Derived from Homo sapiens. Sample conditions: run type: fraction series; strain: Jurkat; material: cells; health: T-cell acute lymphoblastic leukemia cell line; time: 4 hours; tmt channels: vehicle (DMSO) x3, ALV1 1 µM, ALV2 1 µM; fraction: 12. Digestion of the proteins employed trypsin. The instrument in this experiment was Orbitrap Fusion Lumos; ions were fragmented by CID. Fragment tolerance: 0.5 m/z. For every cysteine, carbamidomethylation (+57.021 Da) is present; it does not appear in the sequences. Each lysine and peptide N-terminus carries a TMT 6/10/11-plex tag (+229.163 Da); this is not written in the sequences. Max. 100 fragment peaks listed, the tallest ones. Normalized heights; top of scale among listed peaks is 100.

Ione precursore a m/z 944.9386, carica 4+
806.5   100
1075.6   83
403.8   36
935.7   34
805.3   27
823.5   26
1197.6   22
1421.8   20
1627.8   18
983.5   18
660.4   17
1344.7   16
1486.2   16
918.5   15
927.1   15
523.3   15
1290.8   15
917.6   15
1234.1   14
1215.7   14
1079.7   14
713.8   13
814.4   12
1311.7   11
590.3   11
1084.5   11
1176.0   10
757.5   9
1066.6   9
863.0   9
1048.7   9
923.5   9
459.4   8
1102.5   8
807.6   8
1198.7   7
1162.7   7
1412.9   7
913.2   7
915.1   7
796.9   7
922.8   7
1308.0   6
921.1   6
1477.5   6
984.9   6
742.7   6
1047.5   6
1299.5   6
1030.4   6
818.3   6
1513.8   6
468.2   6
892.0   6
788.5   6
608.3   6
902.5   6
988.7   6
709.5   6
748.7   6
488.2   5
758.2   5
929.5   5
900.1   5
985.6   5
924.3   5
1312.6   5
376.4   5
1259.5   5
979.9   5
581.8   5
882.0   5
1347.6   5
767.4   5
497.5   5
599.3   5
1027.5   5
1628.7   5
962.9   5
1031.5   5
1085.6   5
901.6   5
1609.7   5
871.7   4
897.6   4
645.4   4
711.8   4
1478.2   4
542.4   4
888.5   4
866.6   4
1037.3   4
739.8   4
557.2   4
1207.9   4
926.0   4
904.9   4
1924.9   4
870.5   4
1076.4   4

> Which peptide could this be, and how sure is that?
DSDIYCTLNDSNPSLCNSEAENIEPSVM(+15.99)K
Est. probability: 99%

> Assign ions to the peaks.
376.4 is y1, 403.8 is y5^2+, 523.3 is y2, 660.4 is b4, 709.5 is y4, 757.5 is b11^2+, 788.5 is y5-H2O, 806.5 is y5, 807.6 is y5 M+1, 814.4 is b12^2+, 823.5 is b5, 863.0 is b13^2+, 917.6 is y6-H2O, 927.1 is y14^2+, 935.7 is y6, 983.5 is b6, 1048.7 is y7, 1066.6 is b7-H2O or y17-H2O^2+, 1075.6 is y17^2+, 1084.5 is b7, 1085.6 is b7 M+1, 1162.7 is y8, 1176.0 is y19^2+, 1197.6 is b8, 1198.7 is b8 M+1, 1290.8 is y21^2+, 1311.7 is b9, 1312.6 is b9 M+1, 1344.7 is y10-H2O, 1421.8 is b23^2+, 1486.2 is b24^2+, 1513.8 is b11, 1609.7 is b12-H2O, 1627.8 is b12, 1628.7 is b12 M+1, 1924.9 is b15

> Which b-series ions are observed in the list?
b4, b5, b6, b7, b8, b9, b11, b12, b13, b15, b23 and b24.